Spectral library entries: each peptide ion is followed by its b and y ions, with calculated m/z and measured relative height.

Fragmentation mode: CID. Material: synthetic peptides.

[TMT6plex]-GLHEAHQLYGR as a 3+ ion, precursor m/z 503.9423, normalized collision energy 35
175.119 9 y1
198.106 1 y3++
232.140 7 y2
269.171 23 b3++
287.192 4 b1
333.692 44 b4++
369.211 44 b5++
387.206 84 y6++
395.204 29 y3
400.276 17 b2
422.725 81 y7++
437.740 69 b6++
487.246 32 y8++
508.288 24 y4
537.335 37 b3
555.776 8 y9++
558.312 20 b8++
612.318 3 y10++
636.346 100 y5
639.843 9 b9++
666.377 77 b4
668.354 17 b10++
737.414 70 b5
773.405 32 y6
844.442 11 y7
874.473 5 b6
973.485 3 y8

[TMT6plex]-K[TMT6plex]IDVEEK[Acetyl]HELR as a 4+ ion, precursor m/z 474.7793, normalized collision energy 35
175.119 7 y1
288.203 40 y2
294.218 4 b1++
350.760 2 b2++
362.709 85 y5++
399.535 7 y9+++
408.273 100 b3++
417.246 47 y3
427.230 3 y6++
437.230 3 y10+++
457.807 7 b4++
491.751 1 y7++
493.957 35 b8+++
522.329 36 b5++
536.971 64 b9+++
541.285 15 y8++
554.305 58 y4
574.666 11 b10+++
586.850 86 b6++
587.428 70 b1
598.799 2 y9++
655.341 1 y10++
671.903 33 b7++
724.410 7 y5
740.432 2 b8++
815.539 1 b3
853.453 4 y6
1172.693 1 b6

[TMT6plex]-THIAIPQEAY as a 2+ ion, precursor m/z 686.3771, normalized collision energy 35
468.277 2 b2
495.800 3 b7++
560.322 19 b8++
581.361 5 b3
595.840 26 b9++
607.272 65 y5
652.398 9 b4
720.356 4 y6
765.482 100 b5
791.393 1 y7
990.593 2 b7

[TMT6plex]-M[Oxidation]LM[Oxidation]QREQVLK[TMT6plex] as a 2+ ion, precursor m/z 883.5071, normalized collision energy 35
376.276 100 y1
489.360 75 y2
588.428 25 y3
695.873 25 b9++
716.487 50 y4
845.529 25 y5
1050.527 25 b6
1277.654 25 b8
1390.738 75 b9